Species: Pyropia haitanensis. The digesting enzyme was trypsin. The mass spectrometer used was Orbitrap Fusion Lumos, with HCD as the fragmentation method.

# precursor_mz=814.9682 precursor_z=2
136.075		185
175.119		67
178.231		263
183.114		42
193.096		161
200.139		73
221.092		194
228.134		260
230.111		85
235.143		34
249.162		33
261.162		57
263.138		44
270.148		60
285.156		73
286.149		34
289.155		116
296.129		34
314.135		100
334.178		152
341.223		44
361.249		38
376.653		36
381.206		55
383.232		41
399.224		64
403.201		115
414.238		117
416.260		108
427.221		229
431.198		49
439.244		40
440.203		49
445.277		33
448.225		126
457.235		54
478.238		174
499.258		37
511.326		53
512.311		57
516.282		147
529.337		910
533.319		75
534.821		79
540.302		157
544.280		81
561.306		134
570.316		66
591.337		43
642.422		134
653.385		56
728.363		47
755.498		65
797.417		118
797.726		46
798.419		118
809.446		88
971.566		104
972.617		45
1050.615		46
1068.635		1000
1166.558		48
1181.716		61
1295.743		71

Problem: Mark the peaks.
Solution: 361.249 -> y3 +TLK; 529.337 -> y5 +PA; 642.422 -> y6 +I; 755.498 -> y7 +I; 971.566 -> y9 +SE; 1068.635 -> y10 +P; 534.821 -> y10++; 1181.716 -> y11 +L; 1295.743 -> y12 +N; 221.092 -> b2 +GY; 334.178 -> b3 +L; 448.225 -> b4 +N; 561.306 -> b5 +L; 511.326 -> y5-H2O; 512.311 -> y5-NH3; 1050.615 -> y10-H2O; 431.198 -> b4-NH3; 544.280 -> b5-NH3; 728.363 -> b7-NH3; 193.096 -> a2; 200.139 -> LN-CO internal; 228.134 -> LN internal; 270.148 -> PAT internal; 314.135 -> PSE internal; 383.232 -> IPAT internal; 427.221 -> LPSE internal; 540.302 -> PSEII internal; 136.075 -> imm Y

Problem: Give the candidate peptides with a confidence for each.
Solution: GYLNLPSEIIPATLK, very strong

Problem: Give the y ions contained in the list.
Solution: y3, y5, y6, y7, y9, y10, y11 and y12.

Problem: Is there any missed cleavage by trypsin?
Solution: None were missed.